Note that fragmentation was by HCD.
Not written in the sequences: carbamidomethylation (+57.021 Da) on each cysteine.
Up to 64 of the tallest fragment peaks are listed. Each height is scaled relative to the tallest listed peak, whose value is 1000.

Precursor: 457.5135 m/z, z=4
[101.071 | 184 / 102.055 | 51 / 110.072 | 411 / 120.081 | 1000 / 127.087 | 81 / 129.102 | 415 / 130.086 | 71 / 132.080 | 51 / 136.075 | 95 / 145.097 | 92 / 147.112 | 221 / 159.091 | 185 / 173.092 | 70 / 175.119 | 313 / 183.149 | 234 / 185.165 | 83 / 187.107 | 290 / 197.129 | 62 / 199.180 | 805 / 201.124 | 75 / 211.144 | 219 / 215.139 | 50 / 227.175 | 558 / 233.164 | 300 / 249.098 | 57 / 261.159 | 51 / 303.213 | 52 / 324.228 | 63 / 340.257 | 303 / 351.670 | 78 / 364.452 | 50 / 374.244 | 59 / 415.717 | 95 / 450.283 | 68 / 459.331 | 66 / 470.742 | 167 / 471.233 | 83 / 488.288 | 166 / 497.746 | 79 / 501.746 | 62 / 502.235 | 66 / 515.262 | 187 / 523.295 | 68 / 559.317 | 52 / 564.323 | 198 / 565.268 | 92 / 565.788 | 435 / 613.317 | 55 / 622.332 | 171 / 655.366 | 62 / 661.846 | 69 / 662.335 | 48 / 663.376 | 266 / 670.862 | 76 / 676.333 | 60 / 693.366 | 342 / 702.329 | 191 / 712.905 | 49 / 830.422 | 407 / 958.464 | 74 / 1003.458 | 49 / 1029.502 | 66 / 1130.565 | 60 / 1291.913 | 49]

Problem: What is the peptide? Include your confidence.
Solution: LLLFPLTAQHENFRK
How sure: firm

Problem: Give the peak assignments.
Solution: 101.07 (imm(Q)), 102.06 (imm(E)), 110.07 (imm(H)), 120.08 (imm(F)), 129.10 (y1-H2O), 130.09 (y1-NH3), 145.10 (internal-TA-CO), 147.11 (y1), 173.09 (internal-TA), 183.15 (internal-PL-CO), 197.13 (internal-LT-H2O), 199.18 (a2), 211.14 (internal-PL), 215.14 (internal-LT), 227.18 (b2), 233.16 (internal-LF-CO), 261.16 (internal-LF), 303.21 (y2), 340.26 (b3), 374.24 (internal-LLF), 415.72 (y6^2+), 450.28 (y3), 470.74 (y7-H2O^2+), 471.23 (y7-NH3^2+), 515.26 (y8^2+), 559.32 (b10-NH3^2+), 564.32 (y4), 565.79 (y9^2+), 613.32 (y10-H2O^2+), 622.33 (y10^2+), 661.85 (y11-H2O^2+), 662.34 (y11-NH3^2+), 670.86 (y11^2+), 676.33 (y5-NH3), 693.37 (y5), 830.42 (y6), 1130.57 (y9)

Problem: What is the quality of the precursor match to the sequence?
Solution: The theoretical value, m/z 457.5123, yields a relative error of +2.5 ppm.

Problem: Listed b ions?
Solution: b2 and b3.